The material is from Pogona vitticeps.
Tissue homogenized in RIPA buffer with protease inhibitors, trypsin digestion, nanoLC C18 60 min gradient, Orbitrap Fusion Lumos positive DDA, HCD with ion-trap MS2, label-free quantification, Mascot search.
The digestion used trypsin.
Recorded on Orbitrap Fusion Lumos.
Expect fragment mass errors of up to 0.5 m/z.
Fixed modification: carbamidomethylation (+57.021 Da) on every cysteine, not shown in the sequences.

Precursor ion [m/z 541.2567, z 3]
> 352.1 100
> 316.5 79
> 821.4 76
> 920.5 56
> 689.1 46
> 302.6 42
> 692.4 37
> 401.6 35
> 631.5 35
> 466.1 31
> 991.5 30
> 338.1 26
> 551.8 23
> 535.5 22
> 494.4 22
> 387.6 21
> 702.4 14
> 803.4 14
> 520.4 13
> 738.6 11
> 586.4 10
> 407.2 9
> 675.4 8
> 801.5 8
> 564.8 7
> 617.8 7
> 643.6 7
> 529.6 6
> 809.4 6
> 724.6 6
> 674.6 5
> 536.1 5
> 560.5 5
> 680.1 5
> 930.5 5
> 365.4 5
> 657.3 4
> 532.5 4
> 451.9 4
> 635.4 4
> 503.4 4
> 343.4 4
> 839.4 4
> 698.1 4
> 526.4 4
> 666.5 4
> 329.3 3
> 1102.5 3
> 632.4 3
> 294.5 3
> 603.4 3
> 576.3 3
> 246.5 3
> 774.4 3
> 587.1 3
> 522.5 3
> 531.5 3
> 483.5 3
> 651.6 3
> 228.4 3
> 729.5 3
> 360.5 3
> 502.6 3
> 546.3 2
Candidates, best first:
  ARHEHAVEGDCNVK, 99%
Modified residues: only the fixed ones
Formula: C65H104N24O23S
Calculated monoisotopic mass: 1620.7427 Da
Explained intensity: 74%
Backbone bonds with an ion: 11 of 13
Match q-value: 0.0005
Observed mass: 1620.748 Da
Residues whose order the peaks leave open: A1-R2, C11-N12
What each peak is: 520.4 [y4], 635.4 [y5], 692.4 [y6], 821.4 [y7], 920.5 [y8], 991.5 [y9], 564.8 [y10++], 698.1 [y12++], 365.4 [b3], 316.5 [b5++], 702.4 [b6], 352.1 [b6++], 801.5 [b7], 401.6 [b7++], 930.5 [b8], 466.1 [b8++], 1102.5 [b10], 551.8 [b10++], 689.1 [b12++], 738.6 [b13++], 675.4 [y6-NH3], 803.4 [y7-H2O], 494.4 [b9++ or b4], 631.5 [b5 or b11++], 535.5 [parent-H2O+++]